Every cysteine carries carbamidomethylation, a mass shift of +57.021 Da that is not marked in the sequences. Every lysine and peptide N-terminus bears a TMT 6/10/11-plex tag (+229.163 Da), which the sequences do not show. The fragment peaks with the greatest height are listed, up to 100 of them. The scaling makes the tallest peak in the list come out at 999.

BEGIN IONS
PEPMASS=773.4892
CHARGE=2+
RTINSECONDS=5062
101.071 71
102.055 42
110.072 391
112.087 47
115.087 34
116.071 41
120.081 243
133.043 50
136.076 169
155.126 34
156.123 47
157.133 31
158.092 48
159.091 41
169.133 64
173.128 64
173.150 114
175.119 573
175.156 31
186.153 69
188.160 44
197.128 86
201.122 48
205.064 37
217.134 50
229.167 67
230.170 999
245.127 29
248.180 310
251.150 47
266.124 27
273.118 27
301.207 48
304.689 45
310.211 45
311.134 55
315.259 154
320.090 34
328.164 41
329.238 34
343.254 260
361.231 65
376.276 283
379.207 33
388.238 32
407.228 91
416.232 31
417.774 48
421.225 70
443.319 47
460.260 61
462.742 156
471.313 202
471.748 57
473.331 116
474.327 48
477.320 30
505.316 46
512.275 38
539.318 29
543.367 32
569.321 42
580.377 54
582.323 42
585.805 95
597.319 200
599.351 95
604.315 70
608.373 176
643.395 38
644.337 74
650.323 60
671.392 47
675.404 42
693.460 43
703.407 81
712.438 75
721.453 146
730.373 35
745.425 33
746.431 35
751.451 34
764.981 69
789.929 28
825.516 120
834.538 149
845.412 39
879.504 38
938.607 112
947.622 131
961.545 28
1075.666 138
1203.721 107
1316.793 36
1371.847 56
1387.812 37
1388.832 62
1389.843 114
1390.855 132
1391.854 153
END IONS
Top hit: LQHLILPVLDR
P(correct): 99%
Also possible: none found
Chemical formula: C69[13C]4H125N18[15N]O17; Precursor mass error: +2.1 ppm; Share of listed intensity explained: 48%; Backbone bonds with an ion: 7 of 10; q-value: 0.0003; Measured neutral mass: 1544.964 Da; Residues the ladder does not order: P7-D10
Matched peaks:
y1 175.119
y5 599.351
y6 712.438
y7 825.516
y8 938.607
y9 1075.666
y10 1203.721
b1 343.254
b2 471.313
b3 608.373
b4 721.453
b5 834.538
b5²⁺ 417.774
b6 947.622
b10 1371.847
y1-NH3 158.092
y2-NH3 273.118
y5-NH3 582.323
a1 315.259
a2 443.319
a3 580.377
a4 693.460
precursor-NH3²⁺ 764.981
internal-LPV 310.211
internal-QHL 379.207
internal-HLIL 477.320
imm. Q 101.071
imm. H 110.072
imm. R-NH3 112.087
whole tag 230.170

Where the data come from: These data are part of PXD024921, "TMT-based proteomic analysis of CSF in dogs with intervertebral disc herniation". Sample: Canis lupus familiaris. Conditions of this sample: material: cerebrospinal fluid; multiplexed groups: intervertebral disc herniation and healthy control, with pooled internal standard. The digestion used trypsin. Spectrometer: Q Exactive Plus.